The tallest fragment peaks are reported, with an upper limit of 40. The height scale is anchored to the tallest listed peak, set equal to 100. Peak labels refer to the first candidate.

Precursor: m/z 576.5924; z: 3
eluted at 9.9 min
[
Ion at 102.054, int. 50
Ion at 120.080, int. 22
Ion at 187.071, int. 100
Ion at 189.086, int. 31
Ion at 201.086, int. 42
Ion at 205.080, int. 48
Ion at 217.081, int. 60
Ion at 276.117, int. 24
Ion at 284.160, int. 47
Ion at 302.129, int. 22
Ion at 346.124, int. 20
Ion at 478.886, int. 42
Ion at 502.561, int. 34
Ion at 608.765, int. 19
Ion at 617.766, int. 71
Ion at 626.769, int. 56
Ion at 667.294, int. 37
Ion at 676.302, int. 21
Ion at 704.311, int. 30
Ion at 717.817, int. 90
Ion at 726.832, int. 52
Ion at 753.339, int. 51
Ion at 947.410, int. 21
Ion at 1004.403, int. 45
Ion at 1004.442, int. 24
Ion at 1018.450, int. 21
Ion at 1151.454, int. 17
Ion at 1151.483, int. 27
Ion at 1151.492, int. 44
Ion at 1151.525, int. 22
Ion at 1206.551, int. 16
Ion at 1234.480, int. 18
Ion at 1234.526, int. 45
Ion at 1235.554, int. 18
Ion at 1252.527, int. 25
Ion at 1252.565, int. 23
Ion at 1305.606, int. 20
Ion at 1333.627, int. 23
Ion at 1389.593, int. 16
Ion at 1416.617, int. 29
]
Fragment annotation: 205.08: y2; 276.12: y3; 217.08: b2; 346.12: b3; 704.31: b6; 947.41: b8; 1004.40: b9; 1151.48: b10; 1252.53: b11; 626.77: b11²⁺; 676.30: b12²⁺; 726.83: b13²⁺; 187.07: y2-H2O; 1234.53: b11-H2O; 617.77: b11-H2O²⁺; 667.29: b12-H2O²⁺; 717.82: b13-H2O²⁺; 753.34: b14-H2O²⁺; 189.09: a2; 201.09: AE internal; 102.05: imm E; 120.08: imm F
Ranking:
  SEETKENEGFTVTAEG (99%)
Intensity explained: 68%
Cleavages seen: 10 of 15
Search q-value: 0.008
Taxon: Homo sapiens
Precursor neutral mass: 1726.755 Da
Order not fixed by the main ion series: S1-E2, T4-E6, N7-E8, E15-G16

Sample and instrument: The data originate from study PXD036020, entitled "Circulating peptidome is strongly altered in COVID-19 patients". Taxon: Homo sapiens. Sample details: material: citrate plasma; extract: peptides (anion exchange enrichment, C18 SPE); clinical group: SARS-CoV-2 negative control. No digest: the peptides were measured without adding a protease. Measurements were performed with Q Exactive Plus as the instrument.